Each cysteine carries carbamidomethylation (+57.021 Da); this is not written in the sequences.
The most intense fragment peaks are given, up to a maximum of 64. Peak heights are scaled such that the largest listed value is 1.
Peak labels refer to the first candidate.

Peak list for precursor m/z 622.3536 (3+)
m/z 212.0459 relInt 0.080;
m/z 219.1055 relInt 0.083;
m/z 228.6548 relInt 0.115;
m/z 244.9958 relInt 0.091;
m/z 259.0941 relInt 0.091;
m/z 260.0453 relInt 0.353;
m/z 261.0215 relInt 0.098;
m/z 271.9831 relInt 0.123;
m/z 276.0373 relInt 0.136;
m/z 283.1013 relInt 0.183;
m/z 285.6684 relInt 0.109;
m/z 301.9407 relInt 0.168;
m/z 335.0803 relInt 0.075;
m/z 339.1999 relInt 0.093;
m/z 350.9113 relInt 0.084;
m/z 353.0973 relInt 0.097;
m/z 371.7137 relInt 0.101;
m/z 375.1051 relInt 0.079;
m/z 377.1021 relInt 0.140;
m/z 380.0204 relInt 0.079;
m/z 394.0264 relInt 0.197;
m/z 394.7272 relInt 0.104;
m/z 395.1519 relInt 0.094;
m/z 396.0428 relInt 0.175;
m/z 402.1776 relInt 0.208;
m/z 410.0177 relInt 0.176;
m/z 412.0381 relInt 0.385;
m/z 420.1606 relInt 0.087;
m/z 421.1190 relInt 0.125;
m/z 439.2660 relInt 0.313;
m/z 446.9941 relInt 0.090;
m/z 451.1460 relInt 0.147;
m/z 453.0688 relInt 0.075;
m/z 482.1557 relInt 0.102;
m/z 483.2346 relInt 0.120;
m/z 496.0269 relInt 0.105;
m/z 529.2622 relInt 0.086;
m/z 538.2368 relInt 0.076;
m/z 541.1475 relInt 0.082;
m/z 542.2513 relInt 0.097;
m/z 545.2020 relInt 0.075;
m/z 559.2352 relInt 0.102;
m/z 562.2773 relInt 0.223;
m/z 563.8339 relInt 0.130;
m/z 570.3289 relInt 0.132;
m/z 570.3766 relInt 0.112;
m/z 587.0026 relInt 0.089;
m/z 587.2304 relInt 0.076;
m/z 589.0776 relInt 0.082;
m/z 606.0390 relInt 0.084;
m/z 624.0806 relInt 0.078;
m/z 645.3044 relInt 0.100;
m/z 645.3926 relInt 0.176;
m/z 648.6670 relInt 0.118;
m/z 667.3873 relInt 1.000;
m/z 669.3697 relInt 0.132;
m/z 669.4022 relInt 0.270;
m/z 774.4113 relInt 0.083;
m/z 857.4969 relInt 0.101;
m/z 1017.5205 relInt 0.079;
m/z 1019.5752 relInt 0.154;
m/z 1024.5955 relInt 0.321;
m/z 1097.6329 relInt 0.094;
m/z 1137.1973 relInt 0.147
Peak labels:
m/z 667.3873: y6
m/z 1024.5955: y9
m/z 439.2660: y8++
m/z 570.3289: y5
m/z 285.6684: y5++
m/z 339.1999: PLQ internal
What it could be:
1) TLITDPISFPLPPLQGR: 90%
Modifications: none | Molecular formula: C87H141N21O24 | Calculated monoisotopic mass: 1864.0458 Da | Intensity explained: 21% | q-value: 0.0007 | From protein: DNA polymerase gamma (MIP1, P15801) | Observed mass: 1864.039 Da

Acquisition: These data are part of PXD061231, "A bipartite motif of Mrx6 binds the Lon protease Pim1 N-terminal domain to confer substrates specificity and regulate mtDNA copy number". Organism(s): Saccharomyces cerevisiae. Sample details: material: mitochondria. enzyme=trypsin. Instrument of acquisition: impact II. Multiply charged fragments may be listed at their singly charged m/z, since the data were charge-deconvoluted.